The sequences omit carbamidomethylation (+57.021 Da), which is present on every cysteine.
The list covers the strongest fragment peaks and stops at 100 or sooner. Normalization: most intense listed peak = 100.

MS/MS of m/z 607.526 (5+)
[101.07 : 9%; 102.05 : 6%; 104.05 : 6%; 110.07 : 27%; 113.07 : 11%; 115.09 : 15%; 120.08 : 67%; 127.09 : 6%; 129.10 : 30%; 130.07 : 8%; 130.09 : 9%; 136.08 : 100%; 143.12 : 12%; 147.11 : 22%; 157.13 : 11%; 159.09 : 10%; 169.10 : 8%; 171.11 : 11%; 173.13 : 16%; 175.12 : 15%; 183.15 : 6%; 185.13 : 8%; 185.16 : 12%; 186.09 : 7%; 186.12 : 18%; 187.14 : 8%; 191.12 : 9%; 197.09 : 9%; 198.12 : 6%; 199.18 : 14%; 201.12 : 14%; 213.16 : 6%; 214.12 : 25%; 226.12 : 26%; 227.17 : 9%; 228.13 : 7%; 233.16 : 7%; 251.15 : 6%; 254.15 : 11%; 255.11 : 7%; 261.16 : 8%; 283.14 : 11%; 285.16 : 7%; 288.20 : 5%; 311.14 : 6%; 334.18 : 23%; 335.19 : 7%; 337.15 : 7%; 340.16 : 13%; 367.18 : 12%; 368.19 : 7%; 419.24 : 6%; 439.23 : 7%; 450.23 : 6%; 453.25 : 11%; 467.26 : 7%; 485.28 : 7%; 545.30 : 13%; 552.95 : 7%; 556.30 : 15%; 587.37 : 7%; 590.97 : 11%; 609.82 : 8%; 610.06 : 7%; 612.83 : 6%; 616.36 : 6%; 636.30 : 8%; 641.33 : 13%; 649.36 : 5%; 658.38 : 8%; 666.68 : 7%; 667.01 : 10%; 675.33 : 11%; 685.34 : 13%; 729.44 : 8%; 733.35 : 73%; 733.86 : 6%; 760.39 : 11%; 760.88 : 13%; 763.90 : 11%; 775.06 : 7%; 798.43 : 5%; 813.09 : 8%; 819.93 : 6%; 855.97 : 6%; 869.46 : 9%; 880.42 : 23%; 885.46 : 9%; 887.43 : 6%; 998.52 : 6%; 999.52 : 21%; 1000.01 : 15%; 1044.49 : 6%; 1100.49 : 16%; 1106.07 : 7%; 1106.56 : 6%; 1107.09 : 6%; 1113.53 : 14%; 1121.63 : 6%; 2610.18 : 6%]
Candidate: VNASLLPQNVLDLHGLHVDEALEHLMR 0.99
Formula: C133H217N39O40S
Backbone bonds with an ion: 17 of 26
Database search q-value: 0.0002
Protein: NEDD4-binding protein 2 (N4BP2, Q86UW6)
Residues: 1681-1707
Order not fixed by the main ion series: V1-N2, S4-L5, L6-Q8, N9-V10, L11-D12, G15-L16, H17-V18, L25-M26
Identified fragments: 101.07 immonium Q | 102.05 immonium E | 104.05 immonium M | 110.07 immonium H | 175.12 y1 | 186.12 a2 | 197.09 b2-NH3 | 214.12 b2 | 285.16 b3 | 334.18 y5-H2O 2+ | 340.16 internal PQN | 419.24 y3 | 439.23 internal PQNV | 453.25 internal LPQN | 467.26 b5-H2O | 485.28 b5 | 552.95 y14 3+ | 556.30 y4 | 666.68 y17 3+ | 675.33 y11 2+ | 685.34 y5 | 760.39 y13 2+ | 760.88 y13 2+ iso1 | 798.43 y6 | 869.46 y7 | 885.46 y15 2+ | 998.52 y8 | 999.52 y17 2+ | 1106.07 y19 2+ | 1113.53 y9

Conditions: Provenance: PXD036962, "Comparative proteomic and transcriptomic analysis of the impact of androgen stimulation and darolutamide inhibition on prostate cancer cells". The sample originates from Homo sapiens. Experimental condition: strain: VCaP; material: prostate cancer cell line. Protein digestion was performed with trypsin. Spectra were acquired by HCD fragmentation; the instrument was Q Exactive Plus.